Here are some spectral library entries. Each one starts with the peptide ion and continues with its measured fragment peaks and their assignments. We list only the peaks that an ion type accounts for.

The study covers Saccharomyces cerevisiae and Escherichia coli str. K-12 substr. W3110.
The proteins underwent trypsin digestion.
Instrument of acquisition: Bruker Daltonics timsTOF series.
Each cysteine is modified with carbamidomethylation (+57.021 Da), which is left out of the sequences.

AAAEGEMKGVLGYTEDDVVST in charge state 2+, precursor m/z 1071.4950
306.164 ... 2 <y3>
343.156 ... 2 <b4>
529.222 ... 1 <b6>
660.263 ... 3 <b7>
689.843 ... 1 <b14++>
745.344 ... 1 <b15-H2O++>
764.324 ... 2 <y7>
788.357 ... 4 <b8>
811.868 ... 2 <b16++>
860.376 ... 2 <b17-H2O++>
865.376 ... 6 <y8>
944.445 ... 14 <b10>
1057.532 ... 6 <b11>
1058.538 ... 6 <b11 iso1>
1085.455 ... 9 <y10>
1114.541 ... 2 <b12>
1198.550 ... 4 <y11>
1277.614 ... 7 <b13>
1482.741 ... 2 <y14>
1737.766 ... 41 <b17>
1818.807 ... 7 <b18-H2O>
1836.820 ... 43 <b18>
1918.875 ... 4 <b19-NH3>
1935.891 ... 38 <b19>
2004.926 ... 3 <b20-H2O>
2022.943 ... 12 <b20>
2141.983 ... 100 <precursor>
Confidence: 99%